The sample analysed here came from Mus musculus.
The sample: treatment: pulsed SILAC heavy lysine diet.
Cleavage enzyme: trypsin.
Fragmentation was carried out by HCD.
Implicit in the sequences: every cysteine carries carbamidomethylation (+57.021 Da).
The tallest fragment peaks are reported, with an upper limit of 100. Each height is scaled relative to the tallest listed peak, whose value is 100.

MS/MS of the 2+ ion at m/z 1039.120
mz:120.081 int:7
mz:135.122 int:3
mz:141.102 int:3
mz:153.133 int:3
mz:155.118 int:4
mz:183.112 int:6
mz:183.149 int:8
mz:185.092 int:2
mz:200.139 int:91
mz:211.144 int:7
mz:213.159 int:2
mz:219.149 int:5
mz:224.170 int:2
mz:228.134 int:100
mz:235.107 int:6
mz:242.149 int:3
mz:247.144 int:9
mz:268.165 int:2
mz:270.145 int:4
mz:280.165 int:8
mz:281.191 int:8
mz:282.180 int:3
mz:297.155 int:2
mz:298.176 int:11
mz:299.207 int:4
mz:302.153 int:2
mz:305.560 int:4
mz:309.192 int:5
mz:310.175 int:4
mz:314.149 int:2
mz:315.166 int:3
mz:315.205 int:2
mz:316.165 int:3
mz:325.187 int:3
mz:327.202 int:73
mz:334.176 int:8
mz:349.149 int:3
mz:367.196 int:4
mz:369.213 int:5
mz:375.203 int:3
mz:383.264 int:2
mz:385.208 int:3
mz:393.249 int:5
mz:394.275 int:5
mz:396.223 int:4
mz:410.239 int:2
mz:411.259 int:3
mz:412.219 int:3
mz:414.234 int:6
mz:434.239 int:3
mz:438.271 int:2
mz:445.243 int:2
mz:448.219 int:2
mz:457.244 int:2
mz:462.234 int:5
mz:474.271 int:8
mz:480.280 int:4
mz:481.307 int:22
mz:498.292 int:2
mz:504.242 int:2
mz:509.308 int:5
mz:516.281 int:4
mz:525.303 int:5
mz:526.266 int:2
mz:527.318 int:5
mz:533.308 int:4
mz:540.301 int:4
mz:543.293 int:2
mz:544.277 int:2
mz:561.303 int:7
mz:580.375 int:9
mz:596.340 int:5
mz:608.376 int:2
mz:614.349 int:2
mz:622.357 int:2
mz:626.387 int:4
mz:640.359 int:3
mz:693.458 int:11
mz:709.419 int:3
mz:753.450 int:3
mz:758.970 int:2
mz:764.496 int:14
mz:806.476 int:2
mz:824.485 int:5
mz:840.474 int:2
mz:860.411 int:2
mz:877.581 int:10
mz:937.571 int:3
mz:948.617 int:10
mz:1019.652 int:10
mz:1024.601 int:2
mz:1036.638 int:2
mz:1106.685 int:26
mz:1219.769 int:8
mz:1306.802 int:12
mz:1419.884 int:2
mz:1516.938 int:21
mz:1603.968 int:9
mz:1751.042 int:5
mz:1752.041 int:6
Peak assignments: 153.133 [y1], 224.170 [y2], 281.191 [y3], 394.275 [y4], 481.307 [y5], 580.375 [y6], 693.458 [y7], 764.496 [y8], 877.581 [y9], 948.617 [y10], 1019.652 [y11], 1106.685 [y12], 1219.769 [y13], 1306.802 [y14], 1419.884 [y15], 1516.938 [y16], 758.970 [y16 2+], 1603.968 [y17], 1751.042 [y18], 228.134 [b2], 327.202 [b3], 474.271 [b4], 561.303 [b5], 135.122 [y1-H2O], 309.192 [b3-H2O], 310.175 [b3-NH3], 457.244 [b4-NH3], 543.293 [b5-H2O], 544.277 [b5-NH3], 200.139 [a2], 299.207 [a3], 533.308 [a5], 183.149 [int. PL-CO], 185.092 [int. SP], 211.144 [int. PL], 213.159 [int. IV], 219.149 [int. VF-CO], 235.107 [int. FS], 242.149 [int. LGA], 247.144 [int. VF], 280.165 [int. SPL-H2O], 298.176 [int. SPL], 316.165 [int. VFS-H2O], 334.176 [int. VFS], 385.208 [int. SPLS], 411.259 [int. PLSI], 445.243 [int. FSPL], 498.292 [int. PLSIS], 120.081 [imm. F], 1752.041 [y18 isotope]
Peptide matches:
1. NIVFSPLSISAALALVSLGAK[Label:13C(6)] (95%)
Elemental formula: C90[13C]6H163N23O27 | Calculated mass: 2076.2290 Da | Intensity explained: 78% | Backbone bonds with an ion: 19 of 20 | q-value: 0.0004 | Precursor neutral mass: 2076.225 Da | Residues the ladder does not order: N1-I2